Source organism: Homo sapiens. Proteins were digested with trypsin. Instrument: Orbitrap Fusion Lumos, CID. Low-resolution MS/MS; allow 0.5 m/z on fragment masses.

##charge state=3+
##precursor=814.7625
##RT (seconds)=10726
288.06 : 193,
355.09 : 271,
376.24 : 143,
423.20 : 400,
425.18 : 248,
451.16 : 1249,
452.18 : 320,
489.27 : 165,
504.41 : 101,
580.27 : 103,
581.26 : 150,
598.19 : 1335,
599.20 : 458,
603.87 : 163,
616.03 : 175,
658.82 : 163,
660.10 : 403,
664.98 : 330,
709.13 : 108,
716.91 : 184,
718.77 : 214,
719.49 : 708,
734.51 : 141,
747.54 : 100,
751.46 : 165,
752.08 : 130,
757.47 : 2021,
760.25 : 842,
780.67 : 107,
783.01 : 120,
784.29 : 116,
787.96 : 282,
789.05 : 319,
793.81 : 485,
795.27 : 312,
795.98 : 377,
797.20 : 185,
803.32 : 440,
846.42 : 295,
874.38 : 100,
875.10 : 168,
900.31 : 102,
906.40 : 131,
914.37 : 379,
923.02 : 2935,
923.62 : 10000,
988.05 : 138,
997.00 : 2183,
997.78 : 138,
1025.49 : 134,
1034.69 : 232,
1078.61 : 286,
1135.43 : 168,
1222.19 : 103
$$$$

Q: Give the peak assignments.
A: y7^2+ 660.10 | y9^2+ 760.25 | y13^2+ 923.02 | y14^2+ 997.00 | y14^3+ 664.98 | y16^3+ 757.47 | b3 451.16 | b4 598.19 | b14-H2O^2+ 789.05 | a3 423.20 | b3 13C 452.18 | b4 13C 599.20

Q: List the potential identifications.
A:
1. (ac)-MNYM(ox)PGTASLIEDIDK(tmt)K(tmt) [very high, 98%]

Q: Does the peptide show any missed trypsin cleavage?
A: Uncut after K16; total 1.

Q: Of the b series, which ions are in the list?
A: b3 and b4.

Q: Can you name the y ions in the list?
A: y7, y9, y13, y14 and y16.